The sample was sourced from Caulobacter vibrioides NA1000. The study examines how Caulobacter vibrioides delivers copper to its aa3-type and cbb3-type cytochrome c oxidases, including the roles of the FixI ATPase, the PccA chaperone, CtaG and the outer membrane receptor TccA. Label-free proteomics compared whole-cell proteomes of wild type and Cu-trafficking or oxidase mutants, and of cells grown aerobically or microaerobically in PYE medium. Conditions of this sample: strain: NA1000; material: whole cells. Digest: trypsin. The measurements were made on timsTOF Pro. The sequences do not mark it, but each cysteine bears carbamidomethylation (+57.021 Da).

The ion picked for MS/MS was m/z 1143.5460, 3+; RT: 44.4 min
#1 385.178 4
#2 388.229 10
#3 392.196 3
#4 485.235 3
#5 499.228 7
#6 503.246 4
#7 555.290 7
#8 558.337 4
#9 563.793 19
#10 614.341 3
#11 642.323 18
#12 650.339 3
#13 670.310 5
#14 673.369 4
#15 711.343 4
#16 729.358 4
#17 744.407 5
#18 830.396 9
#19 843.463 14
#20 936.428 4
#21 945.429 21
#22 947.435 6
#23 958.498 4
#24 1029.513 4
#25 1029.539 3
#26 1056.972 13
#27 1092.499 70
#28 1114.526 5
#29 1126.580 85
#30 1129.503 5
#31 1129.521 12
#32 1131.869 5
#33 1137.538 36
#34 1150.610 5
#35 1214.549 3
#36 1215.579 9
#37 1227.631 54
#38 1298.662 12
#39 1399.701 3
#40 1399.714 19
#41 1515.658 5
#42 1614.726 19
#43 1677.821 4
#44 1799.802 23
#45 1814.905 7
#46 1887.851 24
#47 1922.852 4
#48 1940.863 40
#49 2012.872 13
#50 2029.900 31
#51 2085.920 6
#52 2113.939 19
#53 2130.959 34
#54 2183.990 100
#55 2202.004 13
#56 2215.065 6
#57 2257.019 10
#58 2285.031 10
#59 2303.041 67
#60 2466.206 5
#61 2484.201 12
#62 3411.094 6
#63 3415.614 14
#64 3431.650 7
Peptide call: AGQGAGLSSTDPATGEDVWSAATATPADVADAVAAAR - 99%
Molecular formula: C143H226N42O56
Backbone bonds with an ion: 21 of 36
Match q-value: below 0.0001
Labelled peaks: 385.18 (b5) | 388.23 (y4) | 555.29 (b7) | 558.34 (y6) | 563.79 (y12^2) | 642.32 (b8) | 673.37 (y7) | 711.34 (b9-H2O) | 729.36 (b9) | 744.41 (y8) | 830.40 (b10) | 843.46 (y9) | 945.43 (b11) | 958.50 (y10) | 1029.54 (y11) | 1126.58 (y12) | 1137.54 (parent-H2O^3) | 1214.55 (b14) | 1227.63 (y13) | 1298.66 (y14) | 1399.71 (y15) | 1515.66 (b17) | 1614.73 (b18) | 1814.91 (y19) | 1887.85 (b20) | 1940.86 (b21-H2O) | 2012.87 (b22-NH3) | 2029.90 (b22) | 2113.94 (b23-NH3) | 2130.96 (b23) | 2183.99 (b24-H2O) | 2202.00 (b24) | 2215.07 (y23) | 2285.03 (b25-H2O) | 2303.04 (b25) | 2466.21 (y26-H2O) | 2484.20 (y26)